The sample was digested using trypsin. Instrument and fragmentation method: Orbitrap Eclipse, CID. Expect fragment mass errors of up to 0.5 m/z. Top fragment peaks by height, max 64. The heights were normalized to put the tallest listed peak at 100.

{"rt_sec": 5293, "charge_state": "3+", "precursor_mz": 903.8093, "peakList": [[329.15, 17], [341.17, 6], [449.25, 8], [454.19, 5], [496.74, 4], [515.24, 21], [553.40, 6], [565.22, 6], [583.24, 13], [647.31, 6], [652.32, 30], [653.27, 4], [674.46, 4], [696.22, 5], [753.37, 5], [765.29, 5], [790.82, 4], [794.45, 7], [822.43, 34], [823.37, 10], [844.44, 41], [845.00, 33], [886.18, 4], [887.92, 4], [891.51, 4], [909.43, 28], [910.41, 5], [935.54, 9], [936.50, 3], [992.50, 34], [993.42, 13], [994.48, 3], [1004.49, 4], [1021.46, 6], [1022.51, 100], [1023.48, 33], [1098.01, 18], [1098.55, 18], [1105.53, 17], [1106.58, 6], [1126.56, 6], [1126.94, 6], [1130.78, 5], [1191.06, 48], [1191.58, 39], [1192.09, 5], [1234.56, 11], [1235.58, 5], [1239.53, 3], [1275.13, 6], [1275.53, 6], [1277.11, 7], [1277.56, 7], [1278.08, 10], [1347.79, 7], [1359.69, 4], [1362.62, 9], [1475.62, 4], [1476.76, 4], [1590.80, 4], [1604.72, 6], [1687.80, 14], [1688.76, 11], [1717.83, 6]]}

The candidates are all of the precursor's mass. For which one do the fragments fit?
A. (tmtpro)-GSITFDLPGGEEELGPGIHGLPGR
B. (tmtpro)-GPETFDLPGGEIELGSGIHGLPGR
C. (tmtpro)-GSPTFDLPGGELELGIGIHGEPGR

C: (tmtpro)-GSPTFDLPGGELELGIGIHGEPGR.

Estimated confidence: 99%
Peaks accounted for:
329.15: y3
449.25: b2
496.74: y10++
515.24: y5
553.40: y11++
647.31: b4
652.32: y6
653.27: y6 isotope
674.46: y13++
765.29: y7
794.45: b5
822.43: y8
823.37: y8 isotope
844.44: y17++
887.92: b15++
891.51: b6-H2O
909.43: b6
910.41: b6 isotope
935.54: y9
936.50: y9 isotope
992.50: y10
993.42: y10 isotope
1004.49: b7-H2O
1022.51: b7
1023.48: b7 isotope
1098.01: b19++
1105.53: y11
1106.58: y11 isotope
1126.56: b20++
1191.06: b21++
1234.56: y12
1235.58: y12 isotope
1239.53: b22++
1347.79: y13
1362.62: b11
1475.62: b12
1590.80: y16
1604.72: b13
1687.80: y17
1688.76: y17 isotope
1717.83: b14